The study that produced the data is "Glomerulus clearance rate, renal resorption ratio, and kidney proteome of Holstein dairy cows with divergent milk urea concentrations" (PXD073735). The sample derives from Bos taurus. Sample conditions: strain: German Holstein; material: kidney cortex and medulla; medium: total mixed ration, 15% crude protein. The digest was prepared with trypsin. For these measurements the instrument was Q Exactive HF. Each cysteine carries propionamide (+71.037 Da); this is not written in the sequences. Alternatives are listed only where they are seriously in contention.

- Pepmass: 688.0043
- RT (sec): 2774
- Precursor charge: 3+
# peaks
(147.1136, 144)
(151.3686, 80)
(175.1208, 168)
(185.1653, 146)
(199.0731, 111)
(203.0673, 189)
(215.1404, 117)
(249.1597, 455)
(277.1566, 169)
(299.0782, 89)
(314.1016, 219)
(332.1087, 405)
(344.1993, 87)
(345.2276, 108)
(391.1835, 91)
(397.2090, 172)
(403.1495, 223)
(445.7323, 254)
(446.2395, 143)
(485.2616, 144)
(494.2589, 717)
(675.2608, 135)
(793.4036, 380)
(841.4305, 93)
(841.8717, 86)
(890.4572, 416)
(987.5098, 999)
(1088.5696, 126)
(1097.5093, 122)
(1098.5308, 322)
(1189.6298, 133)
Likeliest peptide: [+42.0106]-SSDASQGVVTTPPPPSMPHK
Reliability: highly likely, 90%
Monoisotopic mass: 2060.9837 Da; Mass error: +3.6 ppm; Bond coverage: 8 of 19; Protein: Adducin 3 (ADD3, A0A3Q1NDE1); Location: 2-21; Species: Bos taurus; Stretches of unproven order: S1-D3, S5-G7, V8-T10, P14-H19
Fragment matches: y9 = 987.51, y9^2 = 494.26, y8 = 890.46, b3 = 332.11, y7 = 793.40, y8^2 = 445.73, b4 = 403.15, b3-H2O = 314.10, int. SD = 203.07, y7^2 = 397.21, y1 = 147.11, b7 = 675.26, y10 = 1088.57, b2-H2O = 199.07